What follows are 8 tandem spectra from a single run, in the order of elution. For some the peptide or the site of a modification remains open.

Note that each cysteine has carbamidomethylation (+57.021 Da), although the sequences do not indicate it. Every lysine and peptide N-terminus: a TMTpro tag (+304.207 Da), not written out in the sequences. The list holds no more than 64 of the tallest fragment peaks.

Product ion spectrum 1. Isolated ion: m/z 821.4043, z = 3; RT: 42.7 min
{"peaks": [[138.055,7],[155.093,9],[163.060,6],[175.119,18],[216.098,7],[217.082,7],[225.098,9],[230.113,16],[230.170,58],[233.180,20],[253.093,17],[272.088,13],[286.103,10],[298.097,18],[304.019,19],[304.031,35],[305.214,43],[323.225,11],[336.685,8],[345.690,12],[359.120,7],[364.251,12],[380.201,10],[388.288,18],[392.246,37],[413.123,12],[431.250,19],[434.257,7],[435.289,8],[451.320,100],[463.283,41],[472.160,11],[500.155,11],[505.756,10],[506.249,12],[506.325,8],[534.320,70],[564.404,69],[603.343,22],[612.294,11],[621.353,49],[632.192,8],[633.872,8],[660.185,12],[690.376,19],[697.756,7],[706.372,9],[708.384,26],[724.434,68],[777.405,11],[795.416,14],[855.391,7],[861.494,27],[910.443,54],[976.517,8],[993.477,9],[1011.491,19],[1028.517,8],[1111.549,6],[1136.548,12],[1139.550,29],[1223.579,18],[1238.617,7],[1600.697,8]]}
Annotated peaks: 451.32 (y1), 564.40 (y2), 724.43 (y3), 861.49 (y4), 431.25 (y4^2), 976.52 (y5), 1136.55 (y6), 1223.58 (y7), 612.29 (y7^2), 392.25 (b1), 463.28 (b2), 534.32 (b3), 621.35 (b4), 708.38 (b5), 795.42 (b6), 910.44 (b7), 1011.49 (b8), 1139.55 (b9), 1238.62 (b10), 1600.70 (b13), 603.34 (b4-H2O), 690.38 (b5-H2O), 777.41 (b6-H2O), 993.48 (b8-H2O), 364.25 (a1), 435.29 (a2), 506.33 (a3), 1111.55 (a9), 217.08 (DT internal), 225.10 (DH-CO internal), 230.11 (TQ internal), 253.09 (DH internal), 298.10 (HC internal), 413.12 (CDH internal), 500.16 (SCDH internal), 305.21 (cleaved tag)
Proposed sequence: SAASSSDTQVSCDHCLK selected as M+1 (near certain)

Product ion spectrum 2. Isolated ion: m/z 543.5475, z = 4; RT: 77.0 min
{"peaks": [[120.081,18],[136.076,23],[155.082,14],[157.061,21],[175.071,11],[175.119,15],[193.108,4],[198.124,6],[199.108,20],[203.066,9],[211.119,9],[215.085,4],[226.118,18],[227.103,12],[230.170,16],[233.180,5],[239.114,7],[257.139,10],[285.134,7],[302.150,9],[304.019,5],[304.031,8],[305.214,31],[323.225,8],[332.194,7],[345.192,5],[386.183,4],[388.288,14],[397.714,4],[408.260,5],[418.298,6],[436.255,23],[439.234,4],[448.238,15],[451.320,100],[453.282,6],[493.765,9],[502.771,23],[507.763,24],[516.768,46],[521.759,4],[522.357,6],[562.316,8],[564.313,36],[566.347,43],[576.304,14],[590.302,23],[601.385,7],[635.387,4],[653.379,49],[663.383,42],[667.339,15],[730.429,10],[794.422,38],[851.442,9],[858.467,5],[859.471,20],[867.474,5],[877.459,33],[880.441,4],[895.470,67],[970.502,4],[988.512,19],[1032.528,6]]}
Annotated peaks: 451.32 (y1), 566.35 (y2), 653.38 (y3), 436.26 (b1), 564.31 (b2), 663.38 (b3), 794.42 (b4), 895.47 (b5), 1032.53 (b6), 516.77 (b6^2), 590.30 (b7^2), 667.34 (b9^2), 877.46 (b5-H2O), 507.76 (b6-H2O^2), 408.26 (a1), 635.39 (a3), 867.47 (a5), 155.08 (PG internal), 175.07 (SD-CO internal), 203.07 (SD internal), 211.12 (TH-CO internal), 226.12 (PGA internal), 239.11 (TH internal), 257.14 (HF-CO internal), 285.13 (HF internal), 302.15 (FPG internal), 386.18 (THF internal), 120.08 (imm F), 305.21 (cleaved tag)
Proposed sequence: MQVMTHFPGAISDK selected as M+1 (near certain)

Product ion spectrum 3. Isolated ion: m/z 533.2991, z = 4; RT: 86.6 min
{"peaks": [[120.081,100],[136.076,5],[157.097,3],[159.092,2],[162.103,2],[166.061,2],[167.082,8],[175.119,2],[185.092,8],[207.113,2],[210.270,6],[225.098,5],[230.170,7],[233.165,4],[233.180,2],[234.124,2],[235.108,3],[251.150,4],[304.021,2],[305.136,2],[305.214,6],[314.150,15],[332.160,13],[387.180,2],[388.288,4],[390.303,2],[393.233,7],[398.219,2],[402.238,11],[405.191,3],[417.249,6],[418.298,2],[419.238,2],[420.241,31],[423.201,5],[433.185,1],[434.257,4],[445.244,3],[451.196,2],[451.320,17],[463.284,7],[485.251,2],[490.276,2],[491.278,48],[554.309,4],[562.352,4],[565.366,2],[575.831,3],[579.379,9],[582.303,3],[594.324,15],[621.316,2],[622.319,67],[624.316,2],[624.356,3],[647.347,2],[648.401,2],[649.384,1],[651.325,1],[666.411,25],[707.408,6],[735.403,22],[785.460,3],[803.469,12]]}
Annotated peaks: 451.32 (y1), 579.38 (y2), 666.41 (y3), 803.47 (y4), 402.24 (y4^2), 575.83 (y7^2), 624.36 (y8^2), 420.24 (b1), 491.28 (b2), 622.32 (b3), 735.40 (b4), 562.35 (y2-NH3), 648.40 (y3-H2O), 649.38 (y3-NH3), 785.46 (y4-H2O), 393.23 (y4-H2O^2), 463.28 (a2), 594.32 (a3), 707.41 (a4), 157.10 (PS-CO internal), 167.08 (PS-H2O internal), 185.09 (PS internal), 207.11 (SF-CO internal), 225.10 (HS internal), 235.11 (SF internal), 251.15 (IH internal), 314.15 (FPS-H2O internal), 332.16 (FPS internal), 398.22 (FIH internal), 445.24 (LFPS internal), 485.25 (SFIH internal), 582.30 (PSFIH internal), 120.08 (imm F), 305.21 (cleaved tag)
Proposed sequence: DAMLFPSFIHSQK selected as M+1 (near certain)

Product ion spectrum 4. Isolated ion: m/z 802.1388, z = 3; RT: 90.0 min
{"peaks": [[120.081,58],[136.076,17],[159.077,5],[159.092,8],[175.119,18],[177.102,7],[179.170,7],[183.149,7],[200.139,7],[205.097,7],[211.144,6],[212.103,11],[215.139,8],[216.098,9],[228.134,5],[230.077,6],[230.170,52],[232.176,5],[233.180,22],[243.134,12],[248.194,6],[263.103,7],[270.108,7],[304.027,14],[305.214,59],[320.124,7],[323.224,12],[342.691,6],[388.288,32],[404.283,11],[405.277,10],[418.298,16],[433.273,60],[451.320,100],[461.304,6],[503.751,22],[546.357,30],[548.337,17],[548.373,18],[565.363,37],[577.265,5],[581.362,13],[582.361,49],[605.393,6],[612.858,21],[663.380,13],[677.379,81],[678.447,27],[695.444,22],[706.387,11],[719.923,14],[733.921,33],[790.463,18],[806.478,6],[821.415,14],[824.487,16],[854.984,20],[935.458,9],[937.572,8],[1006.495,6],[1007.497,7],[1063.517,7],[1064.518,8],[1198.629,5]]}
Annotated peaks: 451.32 (y1), 582.36 (y2), 695.44 (y3), 824.49 (y4), 937.57 (y5), 433.27 (b1), 548.34 (b4^2), 612.86 (b5^2), 677.38 (b6^2), 733.92 (b7^2), 790.46 (b8^2), 854.98 (b9^2), 806.48 (y4-H2O), 405.28 (a1), 305.21 (cleaved tag)
Proposed sequence: QKTEEELLEIMK selected as M+1 (near certain)

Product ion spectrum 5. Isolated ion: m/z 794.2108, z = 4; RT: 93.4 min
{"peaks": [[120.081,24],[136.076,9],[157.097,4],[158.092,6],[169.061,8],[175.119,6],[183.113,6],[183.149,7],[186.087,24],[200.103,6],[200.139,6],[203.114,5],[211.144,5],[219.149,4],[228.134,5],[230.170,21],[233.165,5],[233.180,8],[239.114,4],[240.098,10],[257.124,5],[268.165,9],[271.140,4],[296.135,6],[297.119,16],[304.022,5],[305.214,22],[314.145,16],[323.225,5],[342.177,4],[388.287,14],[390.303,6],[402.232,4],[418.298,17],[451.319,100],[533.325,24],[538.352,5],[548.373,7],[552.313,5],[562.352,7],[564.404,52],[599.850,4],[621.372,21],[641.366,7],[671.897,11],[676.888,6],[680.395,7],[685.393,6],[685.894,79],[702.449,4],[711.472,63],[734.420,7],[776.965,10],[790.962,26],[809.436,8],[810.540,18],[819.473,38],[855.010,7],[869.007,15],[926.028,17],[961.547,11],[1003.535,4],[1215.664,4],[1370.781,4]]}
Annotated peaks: 451.32 (y1), 564.40 (y2), 711.47 (y3), 810.54 (y4), 418.30 (b1), 533.33 (b2), 680.40 (b3), 809.44 (b4), 621.37 (b5^2), 1370.78 (b6), 685.89 (b6^2), 734.42 (b7^2), 790.96 (b8^2), 819.47 (b9^2), 869.01 (b10^2), 926.03 (b11^2), 961.55 (b12^2), 676.89 (b6-H2O^2), 390.30 (a1), 157.10 (GV internal), 158.09 (NA-CO internal), 183.15 (PL-CO internal), 186.09 (NA internal), 200.10 (AQ internal), 200.14 (QV-CO internal), 211.14 (PL internal), 228.13 (QV internal), 257.12 (QQ internal), 268.17 (PLG internal), 271.14 (GVN internal), 314.15 (NAQ internal), 342.18 (GVNA internal), 552.31 (PLGVNA internal), 562.35 (EK internal), 120.08 (imm F), 305.21 (cleaved tag)
Proposed sequence: IDFEKEPLGVNAQGQQVFLK selected as M+1 (near certain)

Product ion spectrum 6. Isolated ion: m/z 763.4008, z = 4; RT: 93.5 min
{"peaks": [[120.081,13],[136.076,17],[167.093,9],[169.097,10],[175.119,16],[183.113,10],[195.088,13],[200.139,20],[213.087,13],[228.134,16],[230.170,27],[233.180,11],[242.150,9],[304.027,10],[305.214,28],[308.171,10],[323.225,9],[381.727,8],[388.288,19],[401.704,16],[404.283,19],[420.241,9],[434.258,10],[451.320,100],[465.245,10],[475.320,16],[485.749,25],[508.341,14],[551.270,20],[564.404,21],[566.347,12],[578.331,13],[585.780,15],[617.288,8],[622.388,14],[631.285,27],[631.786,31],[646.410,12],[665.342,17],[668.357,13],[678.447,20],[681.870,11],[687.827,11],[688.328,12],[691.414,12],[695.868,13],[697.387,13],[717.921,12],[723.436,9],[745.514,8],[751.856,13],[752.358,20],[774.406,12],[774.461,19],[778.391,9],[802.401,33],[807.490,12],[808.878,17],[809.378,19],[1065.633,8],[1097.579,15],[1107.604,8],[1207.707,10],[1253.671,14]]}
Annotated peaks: 451.32 (y1), 564.40 (y2), 678.45 (y3), 807.49 (y4), 420.24 (b1), 665.34 (b4), 802.40 (b5), 401.70 (b5^2), 485.75 (b7^2), 551.27 (b8^2), 631.29 (b9^2), 687.83 (b10^2), 751.86 (b11^2), 808.88 (b12^2), 774.41 (a5), 305.21 (cleaved tag), 631.79 (b9^2+i), 688.33 (b10^2+i), 752.36 (b11^2+i), 809.38 (b12^2+i)
Proposed sequence: DGTSHPAMCLQNIDGLNLENLK selected as M+2 (near certain)

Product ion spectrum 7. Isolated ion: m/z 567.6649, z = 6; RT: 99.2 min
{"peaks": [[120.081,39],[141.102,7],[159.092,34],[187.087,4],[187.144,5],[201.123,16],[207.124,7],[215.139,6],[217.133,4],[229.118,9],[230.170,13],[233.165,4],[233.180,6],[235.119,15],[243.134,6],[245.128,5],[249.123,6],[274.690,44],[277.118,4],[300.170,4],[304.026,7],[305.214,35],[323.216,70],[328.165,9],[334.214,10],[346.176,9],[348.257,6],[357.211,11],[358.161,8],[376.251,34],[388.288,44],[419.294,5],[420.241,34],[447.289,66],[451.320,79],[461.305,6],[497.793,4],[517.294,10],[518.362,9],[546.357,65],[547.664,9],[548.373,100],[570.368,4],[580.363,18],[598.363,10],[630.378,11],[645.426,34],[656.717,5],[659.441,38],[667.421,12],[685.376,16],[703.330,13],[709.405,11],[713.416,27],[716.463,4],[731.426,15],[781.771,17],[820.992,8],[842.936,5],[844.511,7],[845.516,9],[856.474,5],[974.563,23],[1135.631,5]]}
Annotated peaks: 451.32 (y1), 548.37 (y2), 274.69 (y2^2), 645.43 (y3), 323.22 (y3^2), 716.46 (y4), 731.43 (y14^3), 376.25 (b1), 447.29 (b2), 546.36 (b3), 659.44 (b4), 845.52 (b5), 974.56 (b6), 820.99 (b9^2), 547.66 (b9^3), 781.77 (b15^3), 348.26 (a1), 419.29 (a2), 518.36 (a3), 187.14 (TI-CO internal), 201.12 (DI-CO internal), 207.12 (PH-CO internal), 215.14 (TI internal), 217.13 (PF-CO internal), 229.12 (DI internal), 235.12 (PH internal), 243.13 (IE internal), 245.13 (PF internal), 249.12 (FT internal), 300.17 (LW internal), 328.17 (PFT-H2O internal), 346.18 (PFT internal), 358.16 (IED internal), 570.37 (HK internal), 667.42 (PHK internal), 703.33 (PFTIED internal), 120.08 (imm F), 159.09 (imm W), 305.21 (cleaved tag)
Proposed sequence: AAVLWEPHKPFTIEDIEVAPPK selected as M+1 (near certain)

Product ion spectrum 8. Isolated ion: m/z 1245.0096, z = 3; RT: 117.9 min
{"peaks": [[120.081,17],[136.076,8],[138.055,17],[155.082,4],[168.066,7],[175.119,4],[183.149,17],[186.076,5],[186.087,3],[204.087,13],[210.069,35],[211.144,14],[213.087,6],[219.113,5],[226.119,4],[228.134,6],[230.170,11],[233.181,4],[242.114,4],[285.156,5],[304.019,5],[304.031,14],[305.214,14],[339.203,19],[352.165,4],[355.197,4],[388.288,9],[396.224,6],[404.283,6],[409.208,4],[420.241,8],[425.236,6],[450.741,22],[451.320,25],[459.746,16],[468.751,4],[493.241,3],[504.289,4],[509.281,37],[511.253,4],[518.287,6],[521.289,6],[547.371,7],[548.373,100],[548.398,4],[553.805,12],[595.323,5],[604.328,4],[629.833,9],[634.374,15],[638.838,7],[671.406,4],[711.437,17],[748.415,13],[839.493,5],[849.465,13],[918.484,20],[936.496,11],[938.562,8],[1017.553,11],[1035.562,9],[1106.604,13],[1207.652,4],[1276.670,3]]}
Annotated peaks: 451.32 (y1), 548.37 (y2), 711.44 (y3), 839.49 (y4), 938.56 (y5), 420.24 (b1), 521.29 (b2), 634.37 (b3), 748.42 (b4), 849.47 (b5), 936.50 (b6), 1035.56 (b7), 1106.60 (b8), 1207.65 (b9), 918.48 (b6-H2O), 1017.55 (b7-H2O), 1276.67 (b10-H2O), 183.15 (PI-CO internal), 186.09 (QG internal), 211.14 (PI internal), 219.11 (FA internal), 228.13 (LN internal), 285.16 (QGV internal), 339.20 (PIQ internal), 352.17 (GFF internal), 396.22 (PIQG internal), 120.08 (imm F), 136.08 (imm Y), 305.21 (cleaved tag)
Proposed sequence: DTLNTSVATSIAGFFAEPIQGVNGVVQYPK selected as M+1 (likely); or DTLNTSVATSIAGFFAEPIQGVN(deam)GVVQYPK (long shot)

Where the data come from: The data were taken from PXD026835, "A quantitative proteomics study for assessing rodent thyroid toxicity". Sample species: Rattus norvegicus. Conditions of this sample: strain: Wistar (RjHan:WI), male; material: liver; fraction: 2. The sample was digested using trypsin. Instrument and fragmentation method: Q Exactive HF, HCD.